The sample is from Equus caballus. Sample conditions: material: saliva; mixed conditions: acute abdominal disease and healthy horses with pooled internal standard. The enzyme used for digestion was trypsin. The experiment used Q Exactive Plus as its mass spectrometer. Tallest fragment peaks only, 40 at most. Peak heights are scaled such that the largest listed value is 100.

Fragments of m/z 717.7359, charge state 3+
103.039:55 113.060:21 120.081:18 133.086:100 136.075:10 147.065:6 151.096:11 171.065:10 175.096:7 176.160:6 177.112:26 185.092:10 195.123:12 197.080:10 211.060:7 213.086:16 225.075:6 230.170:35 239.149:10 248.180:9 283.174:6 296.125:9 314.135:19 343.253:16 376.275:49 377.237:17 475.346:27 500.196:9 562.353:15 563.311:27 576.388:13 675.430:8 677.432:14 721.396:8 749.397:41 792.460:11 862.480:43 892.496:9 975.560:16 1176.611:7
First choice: [TMT6plex]-FWWLIPDTADTTVK[TMT6plex], probability 0.99
Molecular formula: C98[13C]8H157N19[15N]2O26; Mass error: +1.9 ppm; Matched intensity: 47%; Bond coverage: 10 of 13; Neutral mass: 2150.186 Da; Specificity: one end was not made by the enzyme; Order not shown by the fragments: P6-A9
Peak identities:
103.039 55 n/a
113.060 21 n/a
120.081 18 imm(F)
133.086 100 n/a
136.075 10 n/a
147.065 6 n/a
151.096 11 n/a
171.065 10 n/a
175.096 7 n/a
176.160 6 n/a
177.112 26 n/a
185.092 10 n/a
195.123 12 n/a
197.080 10 n/a
211.060 7 n/a
213.086 16 n/a
225.075 6 n/a
230.170 35 tag ion
239.149 10 n/a
248.180 9 n/a
283.174 6 n/a
296.125 9 n/a
314.135 19 PDT internal
343.253 16 n/a
376.275 49 y1
377.237 17 b1
475.346 27 y2
500.196 9 PDTAD internal
562.353 15 n/a
563.311 27 b2
576.388 13 y3
675.430 8 n/a
677.432 14 y4
721.396 8 a3
749.397 41 b3
792.460 11 y5
862.480 43 b4
892.496 9 n/a
975.560 16 b5
1176.611 7 y9